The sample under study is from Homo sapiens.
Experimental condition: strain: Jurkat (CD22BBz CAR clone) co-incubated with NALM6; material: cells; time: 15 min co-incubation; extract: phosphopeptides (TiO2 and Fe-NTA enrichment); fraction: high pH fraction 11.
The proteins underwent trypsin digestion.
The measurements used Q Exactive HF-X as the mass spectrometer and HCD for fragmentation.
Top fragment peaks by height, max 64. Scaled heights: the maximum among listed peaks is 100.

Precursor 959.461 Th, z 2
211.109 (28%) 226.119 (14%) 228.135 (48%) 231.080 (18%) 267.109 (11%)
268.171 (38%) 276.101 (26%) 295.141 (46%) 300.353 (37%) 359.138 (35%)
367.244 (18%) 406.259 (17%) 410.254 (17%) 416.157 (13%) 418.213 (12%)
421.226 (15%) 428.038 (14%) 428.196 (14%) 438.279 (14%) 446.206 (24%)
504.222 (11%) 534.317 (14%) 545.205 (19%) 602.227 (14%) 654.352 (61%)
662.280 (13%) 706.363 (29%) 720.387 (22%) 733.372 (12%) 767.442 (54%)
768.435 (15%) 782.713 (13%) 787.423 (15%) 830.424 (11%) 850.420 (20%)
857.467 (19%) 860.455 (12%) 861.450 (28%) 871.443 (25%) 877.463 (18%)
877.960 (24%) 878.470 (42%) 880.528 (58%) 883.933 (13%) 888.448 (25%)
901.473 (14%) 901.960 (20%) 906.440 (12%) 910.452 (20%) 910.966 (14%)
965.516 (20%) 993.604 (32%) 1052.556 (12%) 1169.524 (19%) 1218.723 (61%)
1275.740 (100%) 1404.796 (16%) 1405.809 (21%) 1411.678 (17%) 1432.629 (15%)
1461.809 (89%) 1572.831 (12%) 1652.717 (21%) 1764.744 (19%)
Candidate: T(ph)M(ox)QGEGPQLLLSEAVSR(+6), 99%
Mods: phosphorylation on T1, oxidation on M2 and a heavy SILAC label on R17 | Formula: C70[13C]6H131N22O31PS | Intensity explained: 46% | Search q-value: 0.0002 | Source protein: Large proline-rich protein BAG6 (BAG6, P46379) | Residues: 1053-1069 | Organism: Homo sapiens | Neutral mass: 1916.907 Da | Order taken from the database: T1-Q3, P7-Q8, S12-E13, S16-R17
Ion assignments: 226.119 internal-PQ, 231.080 b_2-H3PO4, 268.171 y_2, 276.101 internal-M(ox)Q, 359.138 b_3-H3PO4, 367.244 y_3, 416.157 b_4-H3PO4, 438.279 y_4, 545.205 b_5-H3PO4, 602.227 b_6-H3PO4, 654.352 y_6, 767.442 y_7, 860.455 y_16-NH3^2, 880.528 y_8, 993.604 y_9, 1218.723 y_11, 1275.740 y_12, 1404.796 y_13, 1405.809 y_13 iso1, 1461.809 y_14, 1572.831 y_15-NH3